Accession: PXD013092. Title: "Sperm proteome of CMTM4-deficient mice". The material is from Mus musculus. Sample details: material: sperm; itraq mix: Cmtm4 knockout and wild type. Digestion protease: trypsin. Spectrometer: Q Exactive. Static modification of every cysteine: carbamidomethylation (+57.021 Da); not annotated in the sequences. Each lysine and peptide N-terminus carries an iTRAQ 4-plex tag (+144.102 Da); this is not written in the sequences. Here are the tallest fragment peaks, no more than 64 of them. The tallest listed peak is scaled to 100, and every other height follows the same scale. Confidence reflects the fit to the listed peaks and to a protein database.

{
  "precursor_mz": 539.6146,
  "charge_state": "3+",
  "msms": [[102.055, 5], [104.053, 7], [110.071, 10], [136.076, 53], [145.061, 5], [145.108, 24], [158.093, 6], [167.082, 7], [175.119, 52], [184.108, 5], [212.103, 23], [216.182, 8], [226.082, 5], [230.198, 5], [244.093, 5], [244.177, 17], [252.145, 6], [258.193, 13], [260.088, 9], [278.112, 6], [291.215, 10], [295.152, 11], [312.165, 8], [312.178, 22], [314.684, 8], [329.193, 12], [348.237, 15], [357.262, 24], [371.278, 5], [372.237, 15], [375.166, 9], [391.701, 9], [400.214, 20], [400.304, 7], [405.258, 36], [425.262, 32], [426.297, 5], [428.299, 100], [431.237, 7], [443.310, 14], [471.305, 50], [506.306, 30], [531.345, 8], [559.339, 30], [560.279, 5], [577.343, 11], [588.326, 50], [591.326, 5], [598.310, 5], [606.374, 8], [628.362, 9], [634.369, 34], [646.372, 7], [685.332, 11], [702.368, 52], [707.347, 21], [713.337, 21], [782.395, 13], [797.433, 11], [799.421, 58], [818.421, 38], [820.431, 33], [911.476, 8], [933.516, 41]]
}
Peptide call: VLAMSGDPNYLHR 99%
Matched intensity: 60% | Bonds covered: 11 of 12 | Taxon: Mus musculus | Measured neutral mass: 1615.822 Da
Fragment matches:
m/z 104.053: imm(M)
m/z 110.071: imm(H)
m/z 136.076: imm(Y)
m/z 145.061: int SG
m/z 145.108: intact tag
m/z 158.093: y1-NH3+
m/z 175.119: y1+
m/z 184.108: int PN-CO
m/z 212.103: int PN
m/z 216.182: a1+
m/z 244.177: b1+
m/z 260.088: int SGD
m/z 278.112: int NY
m/z 295.152: y2-NH3+
m/z 312.178: y2+
m/z 357.262: b2+
m/z 375.166: int PNY
m/z 391.701: y6-NH3++
m/z 400.214: y6++
m/z 400.304: a3+
m/z 425.262: y3+
m/z 428.299: b3+
m/z 531.345: a4+
m/z 559.339: b4+
m/z 588.326: y4+
m/z 628.362: b5-H2O+
m/z 646.372: b5+
m/z 702.368: y5+
m/z 782.395: y6-NH3+
m/z 799.421: y6+
m/z 818.421: b7+